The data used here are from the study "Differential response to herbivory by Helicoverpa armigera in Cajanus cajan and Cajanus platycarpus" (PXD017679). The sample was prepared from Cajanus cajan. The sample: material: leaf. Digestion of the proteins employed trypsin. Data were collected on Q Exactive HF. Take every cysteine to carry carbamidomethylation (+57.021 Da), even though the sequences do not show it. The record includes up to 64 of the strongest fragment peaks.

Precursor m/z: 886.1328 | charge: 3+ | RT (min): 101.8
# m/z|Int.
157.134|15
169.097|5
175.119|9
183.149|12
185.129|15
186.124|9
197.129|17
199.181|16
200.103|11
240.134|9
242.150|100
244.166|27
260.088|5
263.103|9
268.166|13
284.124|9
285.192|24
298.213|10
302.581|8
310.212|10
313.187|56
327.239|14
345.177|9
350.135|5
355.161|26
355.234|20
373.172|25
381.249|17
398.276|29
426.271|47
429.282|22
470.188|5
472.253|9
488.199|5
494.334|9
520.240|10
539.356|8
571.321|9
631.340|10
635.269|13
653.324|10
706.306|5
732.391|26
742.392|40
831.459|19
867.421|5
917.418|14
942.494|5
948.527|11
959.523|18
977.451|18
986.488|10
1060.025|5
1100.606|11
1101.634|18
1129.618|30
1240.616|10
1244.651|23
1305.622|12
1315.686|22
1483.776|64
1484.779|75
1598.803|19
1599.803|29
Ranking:
1. GALIAIFDSGIDPAADGLQVTSDGKPK, probability 99%
Mods: none
Molecular formula: C117H190N30O40
Share of listed intensity explained: 67%
Backbone bonds with an ion: 15 of 26
Species: Cajanus cajan
Precursor neutral mass: 2655.377 Da
Ions assigned:
y2 244.166
y4 429.282
y6 631.340
y7 732.391
y8 831.459
y9 959.523
y11 1129.618
y12 1244.651
y13 1315.686
y15 1483.776
y15^2 742.392
y16 1598.803
b3 242.150
b4 355.234
b5 426.271
b6 539.356
y9-NH3 942.494
a4 327.239
a5 398.276
AL-CO internal 157.134
PA internal 169.097
AL internal 185.129
GK internal 186.124
PAA internal 240.134
DSG internal 260.088
FD internal 263.103
DPA internal 284.124
ALI internal 298.213
FDS internal 350.135
DPAA internal 355.161
DSGI internal 373.172
y15 13C 1484.779
y16 13C 1599.803